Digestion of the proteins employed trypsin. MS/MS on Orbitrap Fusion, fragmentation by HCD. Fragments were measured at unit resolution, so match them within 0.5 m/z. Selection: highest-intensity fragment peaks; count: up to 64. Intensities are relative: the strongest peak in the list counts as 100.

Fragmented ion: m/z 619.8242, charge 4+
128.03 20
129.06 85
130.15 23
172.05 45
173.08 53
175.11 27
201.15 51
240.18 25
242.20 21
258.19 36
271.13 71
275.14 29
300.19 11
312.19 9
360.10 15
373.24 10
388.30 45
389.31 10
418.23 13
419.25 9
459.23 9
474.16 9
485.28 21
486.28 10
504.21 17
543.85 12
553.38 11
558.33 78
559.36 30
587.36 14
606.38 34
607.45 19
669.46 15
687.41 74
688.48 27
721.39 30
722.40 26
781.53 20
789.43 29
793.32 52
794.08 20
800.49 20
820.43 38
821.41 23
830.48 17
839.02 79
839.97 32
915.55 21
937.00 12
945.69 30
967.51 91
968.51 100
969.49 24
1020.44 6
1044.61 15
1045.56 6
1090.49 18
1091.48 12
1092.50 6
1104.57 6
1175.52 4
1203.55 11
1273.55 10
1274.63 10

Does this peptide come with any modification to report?
Negative.

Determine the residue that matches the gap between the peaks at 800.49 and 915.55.
Observed difference: 115.06. Matching residue: aspartate (D). Residue mass: 115.03.

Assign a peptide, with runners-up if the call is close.
VTEEKPYDKITQEDIEGILQK
Match confidence: confident
Competing matches: none close

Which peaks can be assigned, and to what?
129.06 -> y1-H2O+; 173.08 -> a2+; 201.15 -> b2+; 258.19 -> y2-NH3+; 275.14 -> y2+; 312.19 -> b3-H2O+; 388.30 -> y3+; 389.31 -> y3+ iso1; 459.23 -> b4+; 558.33 -> y5+; 559.36 -> y5+ iso1; 587.36 -> b5+; 669.46 -> y6-H2O+; 687.41 -> y6+; 688.48 -> y6+ iso1; 781.53 -> b13++; 793.32 -> y20+++; 800.49 -> y7+; 839.02 -> b14++; 915.55 -> y8+; 945.69 -> y16++; 1044.61 -> y9+; 1045.56 -> y9+ iso1; 1090.49 -> b9+; 1091.48 -> b9+ iso1; 1203.55 -> b10+; 1273.55 -> y11+; 1274.63 -> y11+ iso1

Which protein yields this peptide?
Pseudouridylate synthase TRUB1 (TRUB1, Q8WWH5), residues 168 to 188.

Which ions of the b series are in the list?
b2, b4, b5, b9, b10, b13 and b14.

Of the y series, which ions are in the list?
y2, y3, y5, y6, y7, y8, y9, y11, y16 and y20.

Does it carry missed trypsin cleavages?
1, C-terminal to K9.